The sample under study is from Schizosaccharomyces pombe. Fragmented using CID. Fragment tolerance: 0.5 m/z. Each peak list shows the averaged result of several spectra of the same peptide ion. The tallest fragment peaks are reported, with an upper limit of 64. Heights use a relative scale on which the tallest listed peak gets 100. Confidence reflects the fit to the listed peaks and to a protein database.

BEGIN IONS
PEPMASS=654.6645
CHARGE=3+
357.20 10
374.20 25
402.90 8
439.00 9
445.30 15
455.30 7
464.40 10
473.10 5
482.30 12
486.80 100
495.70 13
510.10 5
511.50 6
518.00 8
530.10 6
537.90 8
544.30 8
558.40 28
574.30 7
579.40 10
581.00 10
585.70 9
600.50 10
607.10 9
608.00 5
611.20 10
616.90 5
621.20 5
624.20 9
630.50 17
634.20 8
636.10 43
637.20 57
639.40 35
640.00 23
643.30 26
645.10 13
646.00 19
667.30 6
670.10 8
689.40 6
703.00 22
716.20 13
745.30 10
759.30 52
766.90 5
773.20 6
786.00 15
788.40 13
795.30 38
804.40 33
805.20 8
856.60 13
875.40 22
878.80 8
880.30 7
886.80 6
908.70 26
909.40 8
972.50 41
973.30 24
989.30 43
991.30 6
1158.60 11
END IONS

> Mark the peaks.
445.30 (y(4)); 558.40 (y(5) +I); 875.40 (y(8) +AFV); 972.50 (y(9) +P); 486.80 (y(9) 2+); 637.20 (y(11) 2+ +DW); 745.30 (y(13) 2+ +ES); 473.10 (b(4)); 689.40 (b(6) +ES); 495.70 (b(8) 2+ +DW); 544.30 (b(9) 2+ +P); 703.00 (b(12) 2+ +AFV); 759.30 (b(13) 2+ +I); 639.40 (y(6)-H2O); 455.30 (b(4)-H2O); 574.30 (a(5)); 357.20 (y(3)-NH3 or b(3)-NH3); 374.20 (y(3) or b(3)); 786.00 (b(14)-H2O 2+ or y(14)-H2O 2+); 795.30 (y(14) 2+ or b(14) 2+); 804.40 (y(7) or b(7)); 908.70 (b(16) 2+ or y(16)-H2O 2+); 1158.60 (y(10) or b(10))

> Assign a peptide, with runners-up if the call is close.
QMNVESDWPAFVIANLK
Match probability: 0.99
Runners-up: none

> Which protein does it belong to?
Putative protein disulfide-isomerase C1F5.02 (SPAC1F5.02, Q10057), residues 296 to 312.

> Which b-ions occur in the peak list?
b4, b6, b8, b9, b12 and b13.

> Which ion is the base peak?
m/z 486.80 is due to y(9) 2+, that is, the last 9 residues (PAFVIANLK), charge 2+.

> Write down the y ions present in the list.
y4, y5, y8, y9, y11 and y13.